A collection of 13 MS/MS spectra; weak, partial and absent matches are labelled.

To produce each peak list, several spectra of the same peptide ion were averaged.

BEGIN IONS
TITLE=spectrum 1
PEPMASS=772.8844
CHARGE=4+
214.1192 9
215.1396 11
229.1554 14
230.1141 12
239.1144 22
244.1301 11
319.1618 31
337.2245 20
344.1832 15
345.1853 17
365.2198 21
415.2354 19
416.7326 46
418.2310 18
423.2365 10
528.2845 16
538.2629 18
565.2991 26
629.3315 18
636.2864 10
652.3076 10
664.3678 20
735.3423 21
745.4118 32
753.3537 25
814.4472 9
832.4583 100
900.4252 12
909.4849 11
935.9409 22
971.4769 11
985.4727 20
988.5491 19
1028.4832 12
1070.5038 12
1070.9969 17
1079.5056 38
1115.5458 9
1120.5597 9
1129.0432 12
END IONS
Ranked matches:
1) HTAIDGGTFQNEITDRNVMGVPAVFVN(deam)GK - 0.99
Annotated peaks:
* 214.1192 = internal-NV
* 215.1396 = internal-IT
* 239.1144 = b2
* 319.1618 = y3
* 344.1832 = internal-EIT
* 415.2354 = internal-PAVF
* 416.7326 = y8++
* 418.2310 = y4
* 423.2365 = b4
* 538.2629 = b5
* 565.2991 = y5
* 629.3315 = internal-PAVFVN(deam)
* 636.2864 = b12++
* 652.3076 = b7
* 664.3678 = y6
* 735.3423 = b8-H2O
* 753.3537 = b8
* 832.4583 = y8
* 900.4252 = b9
* 909.4849 = y17++
* 935.9409 = b17++
* 985.4727 = b18++
* 988.5491 = y10
* 1028.4832 = b10
* 1070.5038 = b20-H2O++
* 1070.9969 = b20-NH3++
* 1079.5056 = b20++
* 1129.0432 = b21++

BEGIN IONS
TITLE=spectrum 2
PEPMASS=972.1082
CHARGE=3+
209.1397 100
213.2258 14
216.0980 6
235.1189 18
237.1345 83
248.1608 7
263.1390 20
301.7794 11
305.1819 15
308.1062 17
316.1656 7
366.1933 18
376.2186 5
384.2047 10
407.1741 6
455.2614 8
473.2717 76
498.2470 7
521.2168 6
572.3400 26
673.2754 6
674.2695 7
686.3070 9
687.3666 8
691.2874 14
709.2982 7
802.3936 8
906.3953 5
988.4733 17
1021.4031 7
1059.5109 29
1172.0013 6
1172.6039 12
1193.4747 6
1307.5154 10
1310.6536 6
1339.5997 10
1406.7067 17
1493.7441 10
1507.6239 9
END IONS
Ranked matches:
1) HVFNGMGYDGDN(deam)ISPHLAWDDVPAGTK - 0.99
Annotated peaks:
* 209.1397 = a2
* 235.1189 = internal-PH
* 237.1345 = b2
* 248.1608 = y2
* 305.1819 = y3
* 366.1933 = b3-H2O
* 376.2186 = y4
* 384.2047 = b3
* 455.2614 = y5-H2O
* 473.2717 = y5
* 498.2470 = b4
* 572.3400 = y6
* 686.3070 = b6
* 687.3666 = y7
* 802.3936 = y8
* 906.3953 = b8
* 988.4733 = y9
* 1059.5109 = y10
* 1172.0013 = b21++
* 1172.6039 = y11
* 1193.4747 = b11
* 1339.5997 = y25++
* 1406.7067 = y13
* 1493.7441 = y14

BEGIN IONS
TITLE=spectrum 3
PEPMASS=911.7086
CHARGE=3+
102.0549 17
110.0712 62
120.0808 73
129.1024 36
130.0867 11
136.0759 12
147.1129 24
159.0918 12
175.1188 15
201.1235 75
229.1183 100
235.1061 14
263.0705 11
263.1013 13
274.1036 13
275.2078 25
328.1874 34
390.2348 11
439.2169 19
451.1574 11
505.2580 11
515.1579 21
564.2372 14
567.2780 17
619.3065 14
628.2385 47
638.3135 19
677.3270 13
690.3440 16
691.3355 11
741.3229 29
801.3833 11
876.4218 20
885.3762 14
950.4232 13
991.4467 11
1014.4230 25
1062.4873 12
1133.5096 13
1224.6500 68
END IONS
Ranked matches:
1) HM(ox)DDIISGEFSSGMM(ox)ADWAN(deam)DDKK - 0.50
2) HM(ox)DDIISGEFSSGM(ox)MADWAN(deam)DDKK - 0.35
Localization is not certain.
Annotated peaks (first sequence):
* 102.0549 = immonium E
* 110.0712 = immonium H
* 120.0808 = immonium F
* 129.1024 = y1-H2O
* 130.0867 = y1-NH3
* 147.1129 = y1
* 159.0918 = immonium W
* 274.1036 = internal-SGE
* 275.2078 = y2
* 390.2348 = y3
* 451.1574 = b4-CH4SO
* 505.2580 = y4
* 515.1579 = b4
* 564.2372 = b5-CH4SO
* 628.2385 = b5
* 677.3270 = b6-CH4SO
* 741.3229 = b6
* 885.3762 = b8
* 950.4232 = b9-CH4SO
* 1014.4230 = b9

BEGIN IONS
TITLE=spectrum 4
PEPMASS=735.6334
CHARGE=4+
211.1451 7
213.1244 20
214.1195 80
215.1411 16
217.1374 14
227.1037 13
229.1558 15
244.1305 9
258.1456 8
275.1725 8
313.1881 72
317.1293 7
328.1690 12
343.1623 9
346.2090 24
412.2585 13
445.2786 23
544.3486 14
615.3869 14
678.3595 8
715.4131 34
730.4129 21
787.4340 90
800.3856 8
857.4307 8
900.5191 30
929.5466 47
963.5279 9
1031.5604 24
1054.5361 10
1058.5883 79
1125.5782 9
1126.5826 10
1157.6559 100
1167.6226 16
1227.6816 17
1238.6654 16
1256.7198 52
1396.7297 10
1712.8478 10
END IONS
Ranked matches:
1) GQMSAAGFTLAGADHAIIPVMLGDAVVAQK - 0.90
Annotated peaks:
* 258.1456 = y2-NH3
* 275.1725 = y2
* 313.1881 = internal-LAGA
* 317.1293 = b3
* 328.1690 = internal-PVM
* 343.1623 = internal-GDAV
* 346.2090 = y3
* 445.2786 = y4
* 544.3486 = y5
* 615.3869 = y6
* 730.4129 = y7
* 787.4340 = y8
* 800.3856 = b17++
* 900.5191 = y9
* 1031.5604 = y10
* 1227.6816 = y12
* 1712.8478 = b18

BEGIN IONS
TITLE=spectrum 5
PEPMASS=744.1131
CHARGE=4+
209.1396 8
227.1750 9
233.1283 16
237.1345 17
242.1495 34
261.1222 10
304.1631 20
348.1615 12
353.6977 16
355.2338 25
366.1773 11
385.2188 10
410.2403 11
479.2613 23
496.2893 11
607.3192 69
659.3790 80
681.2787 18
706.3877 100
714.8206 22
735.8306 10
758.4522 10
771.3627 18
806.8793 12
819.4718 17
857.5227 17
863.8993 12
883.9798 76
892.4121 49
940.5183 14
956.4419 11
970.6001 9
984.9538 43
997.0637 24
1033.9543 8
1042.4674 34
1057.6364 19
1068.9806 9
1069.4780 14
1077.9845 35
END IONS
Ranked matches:
1) HVEIQVLADGQGNAIYLAERDC(cam)SMQR - 0.99
Annotated peaks:
* 209.1396 = a2
* 237.1345 = b2
* 242.1495 = internal-IQ
* 304.1631 = b5++
* 353.6977 = b6++
* 366.1773 = b3
* 410.2403 = b7++
* 479.2613 = b4
* 607.3192 = b5
* 681.2787 = y5
* 706.3877 = b6
* 714.8206 = y11++
* 771.3627 = y12++
* 806.8793 = y13++
* 819.4718 = b7
* 863.8993 = y14++
* 892.4121 = y15++
* 956.4419 = y16++
* 984.9538 = y17++
* 1033.9543 = y18-NH3++
* 1042.4674 = y18++
* 1068.9806 = y19-H2O++
* 1069.4780 = y19-NH3++
* 1077.9845 = y19++

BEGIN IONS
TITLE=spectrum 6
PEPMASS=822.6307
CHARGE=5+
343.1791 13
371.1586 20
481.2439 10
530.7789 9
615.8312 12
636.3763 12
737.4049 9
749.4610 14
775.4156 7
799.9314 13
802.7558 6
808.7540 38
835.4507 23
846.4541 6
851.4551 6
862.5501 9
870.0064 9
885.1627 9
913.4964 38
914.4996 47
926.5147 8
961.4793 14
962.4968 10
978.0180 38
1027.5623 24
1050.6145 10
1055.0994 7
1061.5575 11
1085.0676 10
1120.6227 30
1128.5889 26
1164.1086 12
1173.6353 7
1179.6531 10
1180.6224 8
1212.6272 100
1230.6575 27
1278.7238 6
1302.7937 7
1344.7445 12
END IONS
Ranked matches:
1) GWVPDGAIHAIADVLGIPASDVEGVATFYSQIFRQPVGR - 0.90
Annotated peaks:
* 343.1791 = b3
* 371.1586 = internal-PASD
* 799.9314 = y13++
* 808.7540 = y22+++
* 835.4507 = y14++
* 846.4541 = y23+++
* 913.4964 = y16++
* 978.0180 = y17++
* 1027.5623 = y18++
* 1085.0676 = y19++
* 1128.5889 = y20++
* 1164.1086 = y21++
* 1212.6272 = y22++

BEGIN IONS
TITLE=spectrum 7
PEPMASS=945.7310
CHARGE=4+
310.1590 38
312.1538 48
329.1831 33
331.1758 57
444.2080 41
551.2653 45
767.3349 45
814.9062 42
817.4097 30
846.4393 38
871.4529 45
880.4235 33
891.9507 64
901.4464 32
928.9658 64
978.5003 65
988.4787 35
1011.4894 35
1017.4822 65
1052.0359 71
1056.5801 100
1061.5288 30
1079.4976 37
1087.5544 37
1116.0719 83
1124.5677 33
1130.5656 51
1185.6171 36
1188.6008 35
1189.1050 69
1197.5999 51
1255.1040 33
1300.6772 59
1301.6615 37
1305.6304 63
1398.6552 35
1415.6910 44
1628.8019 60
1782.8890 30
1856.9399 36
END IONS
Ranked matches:
1) GMEVKGIVKN(deam)LTDYGAFVDLGGVDGLLHITDM(ox)AWK - 0.95
Annotated peaks:
* 551.2653 = y4
* 767.3349 = y6
* 814.9062 = y15++
* 846.4393 = b25+++
* 871.4529 = y16++
* 880.4235 = y7
* 928.9658 = y17++
* 978.5003 = y18++
* 1011.4894 = b19-NH3++
* 1017.4822 = y8
* 1052.0359 = y19++
* 1087.5544 = y20++
* 1116.0719 = y21++
* 1124.5677 = b22-H2O++
* 1130.5656 = y9
* 1188.6008 = y22-H2O++
* 1189.1050 = y22-H2O++ 13C
* 1197.5999 = y22++
* 1255.1040 = y23++
* 1300.6772 = y11
* 1301.6615 = y11 13C
* 1305.6304 = y24++
* 1398.6552 = y12-NH3
* 1415.6910 = y12
* 1628.8019 = y15
* 1856.9399 = y17

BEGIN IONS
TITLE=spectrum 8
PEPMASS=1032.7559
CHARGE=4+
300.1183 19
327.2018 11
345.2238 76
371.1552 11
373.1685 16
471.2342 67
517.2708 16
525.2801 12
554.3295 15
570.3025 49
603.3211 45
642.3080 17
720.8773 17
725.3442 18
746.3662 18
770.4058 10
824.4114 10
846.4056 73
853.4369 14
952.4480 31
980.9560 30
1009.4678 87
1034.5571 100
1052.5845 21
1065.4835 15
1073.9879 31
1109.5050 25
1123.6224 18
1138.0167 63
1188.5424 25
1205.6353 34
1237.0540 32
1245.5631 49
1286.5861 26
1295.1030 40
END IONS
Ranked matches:
1) GWQVVKPGTVATDTVVNTGAEGGPDAENGDTGQFVRGDAVR - 0.90
Annotated peaks:
* 327.2018 = internal-QVV
* 345.2238 = y3
* 471.2342 = b4
* 517.2708 = y5
* 570.3025 = b5
* 603.3211 = y11++
* 720.8773 = b14++
* 746.3662 = y14++
* 770.4058 = b15++
* 846.4056 = y16++
* 952.4480 = y18++
* 980.9560 = y19++
* 1009.4678 = y20++
* 1052.5845 = b10
* 1065.4835 = y21-NH3++
* 1073.9879 = y21++
* 1109.5050 = y22++
* 1123.6224 = b11
* 1138.0167 = y23++
* 1188.5424 = y24++
* 1205.6353 = y11
* 1237.0540 = y25-NH3++
* 1245.5631 = y25++
* 1286.5861 = y26-NH3++
* 1295.1030 = y26++

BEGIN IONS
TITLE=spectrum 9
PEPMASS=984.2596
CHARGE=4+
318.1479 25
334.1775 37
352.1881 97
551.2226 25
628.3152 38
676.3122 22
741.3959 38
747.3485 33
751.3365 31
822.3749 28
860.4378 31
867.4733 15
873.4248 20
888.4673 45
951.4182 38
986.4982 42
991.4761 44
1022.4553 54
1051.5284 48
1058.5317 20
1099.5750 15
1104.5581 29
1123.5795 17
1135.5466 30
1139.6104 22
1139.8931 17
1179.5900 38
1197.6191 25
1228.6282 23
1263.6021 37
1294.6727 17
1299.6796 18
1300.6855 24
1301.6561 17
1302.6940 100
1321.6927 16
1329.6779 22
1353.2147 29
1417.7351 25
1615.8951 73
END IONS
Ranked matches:
1) GLM(ox)AKPDGSIIETPITANFREGLN(deam)VLQYFISTHGAR - 0.55
2) GLM(ox)AKPDGSIIETPITAN(deam)FREGLNVLQYFISTHGAR - 0.35
Localization is not certain.
Annotated peaks (first sequence):
* 318.1479 = b3
* 628.3152 = y6
* 741.3959 = y7
* 873.4248 = b9
* 888.4673 = y8
* 986.4982 = b10
* 1051.5284 = y9
* 1099.5750 = b11
* 1139.8931 = y31+++
* 1179.5900 = y10
* 1228.6282 = b12
* 1263.6021 = b24-NH3++
* 1294.6727 = y23-NH3++
* 1321.6927 = b25++
* 1329.6779 = b13

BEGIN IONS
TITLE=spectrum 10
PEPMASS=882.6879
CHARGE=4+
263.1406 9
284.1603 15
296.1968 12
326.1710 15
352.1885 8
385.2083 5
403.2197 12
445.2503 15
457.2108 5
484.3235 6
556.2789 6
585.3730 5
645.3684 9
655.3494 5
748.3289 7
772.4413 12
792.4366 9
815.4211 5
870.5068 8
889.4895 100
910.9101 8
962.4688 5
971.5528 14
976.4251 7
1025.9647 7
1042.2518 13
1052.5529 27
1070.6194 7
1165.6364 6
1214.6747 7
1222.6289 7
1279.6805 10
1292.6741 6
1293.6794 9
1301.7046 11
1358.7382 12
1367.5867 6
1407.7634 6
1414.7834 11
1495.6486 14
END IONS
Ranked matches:
1) GQDDAIMEEHQIQPIDMVVVNLYPFAQTVAR - 0.90
Annotated peaks:
* 326.1710 = internal-PID
* 445.2503 = y8++
* 457.2108 = internal-PIDM
* 556.2789 = internal-PIDMV
* 645.3684 = y6
* 655.3494 = internal-PIDMVV
* 748.3289 = b13++
* 792.4366 = y7
* 889.4895 = y8
* 910.9101 = b16++
* 976.4251 = b17++
* 1025.9647 = b18++
* 1052.5529 = y9
* 1165.6364 = y10
* 1279.6805 = y11
* 1367.5867 = b12
* 1495.6486 = b13

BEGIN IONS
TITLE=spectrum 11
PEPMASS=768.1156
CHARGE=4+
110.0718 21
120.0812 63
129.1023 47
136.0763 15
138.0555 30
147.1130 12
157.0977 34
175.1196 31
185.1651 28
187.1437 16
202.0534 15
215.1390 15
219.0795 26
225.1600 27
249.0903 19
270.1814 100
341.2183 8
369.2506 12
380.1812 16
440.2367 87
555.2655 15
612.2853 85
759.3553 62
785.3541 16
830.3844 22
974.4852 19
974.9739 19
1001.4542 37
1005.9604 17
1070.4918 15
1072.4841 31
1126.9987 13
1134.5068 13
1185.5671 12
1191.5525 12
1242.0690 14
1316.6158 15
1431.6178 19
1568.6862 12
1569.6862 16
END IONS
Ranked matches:
1) GVIVAM(ox)TLEEAEAAVHDMLAGN(deam)AFGDAGHR - 0.90
Annotated peaks:
* 110.0718 = immonium H
* 120.0812 = immonium F
* 129.1023 = a2
* 157.0977 = b2
* 175.1196 = y1
* 187.1437 = internal-TL-CO
* 215.1390 = internal-TL
* 219.0795 = internal-AM(ox)
* 249.0903 = internal-M(ox)T
* 270.1814 = b3
* 369.2506 = b4
* 380.1812 = y7++
* 440.2367 = y4
* 555.2655 = y5
* 612.2853 = y6
* 759.3553 = y7
* 785.3541 = y15++
* 830.3844 = y8
* 1005.9604 = y20++
* 1070.4918 = y21++
* 1191.5525 = y23++
* 1242.0690 = y24++
* 1569.6862 = y15

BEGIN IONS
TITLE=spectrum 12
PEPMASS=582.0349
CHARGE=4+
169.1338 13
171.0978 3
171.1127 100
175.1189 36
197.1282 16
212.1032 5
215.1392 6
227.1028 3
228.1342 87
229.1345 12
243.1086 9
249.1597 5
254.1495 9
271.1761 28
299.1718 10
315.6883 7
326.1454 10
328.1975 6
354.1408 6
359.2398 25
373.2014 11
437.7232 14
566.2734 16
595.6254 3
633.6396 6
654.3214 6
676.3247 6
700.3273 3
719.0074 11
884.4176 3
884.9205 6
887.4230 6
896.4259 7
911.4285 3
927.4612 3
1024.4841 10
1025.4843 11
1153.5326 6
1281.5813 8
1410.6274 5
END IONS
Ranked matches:
1) GLGAGANPEVGRN(deam)AADEDRDALR - 0.65
2) GLGAGAN(deam)PEVGRNAADEDRDALR - 0.30
Localization is not certain.
Annotated peaks (first sequence):
* 171.1127 = b2
* 175.1189 = y1
* 212.1032 = internal-NP
* 227.1028 = internal-PE
* 228.1342 = b3
* 229.1345 = b3 13C
* 243.1086 = internal-GAN
* 271.1761 = y2-NH3
* 299.1718 = b4
* 315.6883 = y5++
* 359.2398 = y3
* 373.2014 = y6++
* 437.7232 = y7++
* 566.2734 = y10++
* 595.6254 = y16+++
* 633.6396 = y17+++
* 654.3214 = internal-PEVGRN(deam)
* 676.3247 = y19+++
* 719.0074 = y21+++
* 884.4176 = y16-NH3++
* 884.9205 = y16-NH3++ 13C

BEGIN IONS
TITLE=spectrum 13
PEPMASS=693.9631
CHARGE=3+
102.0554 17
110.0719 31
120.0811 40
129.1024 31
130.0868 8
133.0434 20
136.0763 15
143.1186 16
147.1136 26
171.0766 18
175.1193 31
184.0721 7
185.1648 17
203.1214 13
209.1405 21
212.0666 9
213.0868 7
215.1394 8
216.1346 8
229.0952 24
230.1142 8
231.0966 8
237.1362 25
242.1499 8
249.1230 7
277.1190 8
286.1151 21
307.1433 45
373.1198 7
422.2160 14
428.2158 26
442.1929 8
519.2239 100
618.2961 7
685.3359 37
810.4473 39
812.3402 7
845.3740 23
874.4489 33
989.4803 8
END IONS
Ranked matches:
1) HVANM(ox)ENAN(deam)STEFVPDC(cam)K - 0.90
Annotated peaks:
* 102.0554 = immonium E
* 110.0719 = immonium H
* 120.0811 = immonium F
* 129.1024 = y1-H2O
* 130.0868 = y1-NH3
* 133.0434 = immonium C(cam)
* 147.1136 = y1
* 209.1405 = a2
* 213.0868 = internal-PD
* 231.0966 = internal-TE
* 237.1362 = b2
* 249.1230 = internal-EF-CO
* 277.1190 = internal-EF
* 307.1433 = y2
* 373.1198 = internal-PDC(cam)
* 422.2160 = b4
* 442.1929 = b8++
* 519.2239 = y4
* 618.2961 = y5
* 812.3402 = b7

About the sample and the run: Sample species: Escherichia coli. Fragmented using HCD.